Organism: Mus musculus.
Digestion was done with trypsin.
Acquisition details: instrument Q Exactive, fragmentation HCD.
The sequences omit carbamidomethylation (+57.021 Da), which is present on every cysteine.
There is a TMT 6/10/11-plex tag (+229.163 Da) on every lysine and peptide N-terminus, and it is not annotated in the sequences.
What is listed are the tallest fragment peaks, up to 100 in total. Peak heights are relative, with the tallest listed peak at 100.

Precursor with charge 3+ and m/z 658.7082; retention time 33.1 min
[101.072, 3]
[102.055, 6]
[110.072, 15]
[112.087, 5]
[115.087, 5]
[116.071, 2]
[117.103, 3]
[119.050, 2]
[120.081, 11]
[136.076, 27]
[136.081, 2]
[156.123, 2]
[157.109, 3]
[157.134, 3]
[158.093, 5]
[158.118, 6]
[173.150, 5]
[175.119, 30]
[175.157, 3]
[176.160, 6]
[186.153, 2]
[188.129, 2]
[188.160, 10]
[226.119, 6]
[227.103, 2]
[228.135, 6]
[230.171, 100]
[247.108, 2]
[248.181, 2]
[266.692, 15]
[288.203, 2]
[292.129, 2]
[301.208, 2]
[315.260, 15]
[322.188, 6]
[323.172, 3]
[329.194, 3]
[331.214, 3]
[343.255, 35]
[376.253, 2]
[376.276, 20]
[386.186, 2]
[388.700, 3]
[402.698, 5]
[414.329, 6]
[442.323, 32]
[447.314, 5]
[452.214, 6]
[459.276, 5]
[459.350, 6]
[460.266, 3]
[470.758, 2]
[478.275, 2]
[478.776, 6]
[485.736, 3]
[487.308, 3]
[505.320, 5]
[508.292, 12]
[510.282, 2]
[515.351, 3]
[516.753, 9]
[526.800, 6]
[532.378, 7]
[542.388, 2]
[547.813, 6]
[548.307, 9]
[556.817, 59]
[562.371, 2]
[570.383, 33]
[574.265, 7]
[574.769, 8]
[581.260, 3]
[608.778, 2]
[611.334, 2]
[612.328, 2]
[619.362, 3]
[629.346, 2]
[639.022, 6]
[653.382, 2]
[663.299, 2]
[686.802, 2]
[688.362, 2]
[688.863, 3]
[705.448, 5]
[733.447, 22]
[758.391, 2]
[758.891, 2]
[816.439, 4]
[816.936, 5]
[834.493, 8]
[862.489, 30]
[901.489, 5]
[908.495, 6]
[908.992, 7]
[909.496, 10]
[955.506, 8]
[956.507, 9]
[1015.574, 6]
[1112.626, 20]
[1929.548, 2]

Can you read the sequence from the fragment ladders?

For the precursor at m/z 658.7082 in charge state 3+, the neutral mass is 1973.103 Da.

With water plus a proton (19.018) as the starting point, the y ladder from the C-terminus reads:
y1 175.119: +156.101 = R
y2 532.378: +357.259 = K(+229.16)
y(n) 1015.574: +483.196 = an unresolved gap
y(n) 1112.626: +97.052 = P
Going from the last y ion to the whole peptide (MH+): 861.48 = an unresolved gap

The b series goes from the N-terminus, and its starting value is a proton (1.007):
b1 343.255: +342.248 = L/I with the terminal +229.16
b2 442.323: +99.068 = V
b3 570.383: +128.060 = Q
b4 733.447: +163.064 = Y
b5 862.489: +129.042 = E

So far the sequence reads LVQYEP[483.196 Da]KR, with masses in place of the unread parts. Read L as L or I.

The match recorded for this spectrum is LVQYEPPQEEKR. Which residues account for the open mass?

PQEE accounts for the 483.196 gap (calc. 483.197).
Calculated mass 1973.099 Da; observed 1973.103 Da.

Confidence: 0.99
Assigned peaks: immonium Q (101.072), immonium E (102.055), immonium R-17 (112.087), immonium Y (136.076), y1-18 (157.109), y1-17 (158.093), y1 (175.119), internal PQ (226.119), internal EP (227.103), internal VQ (228.135), intact tag (230.171), y2^2+ (266.692), internal QY (292.129), a1 (315.260), internal PPQ (323.172), y3^2+ (331.214), b1 (343.255), a2 (414.329), b2 (442.323), internal EPPQ (452.214), internal EK (487.308), y6^2+ (508.292), y2-17 (515.351), y2 (532.378), a3 (542.388), y7-18^2+ (547.813), y7-17^2+ (548.307), y7^2+ (556.817), b3 (570.383), internal PPQEE (581.260), y8-18^2+ (612.328), a4 (705.448), b4 (733.447), y10-17^2+ (758.391), y10-17^2+ isotope (758.891), y11^2+ (816.439), y11^2+ isotope (816.936), a5 (834.493), b5 (862.489), y5-17 (901.489), y6 (1015.574), y7 (1112.626)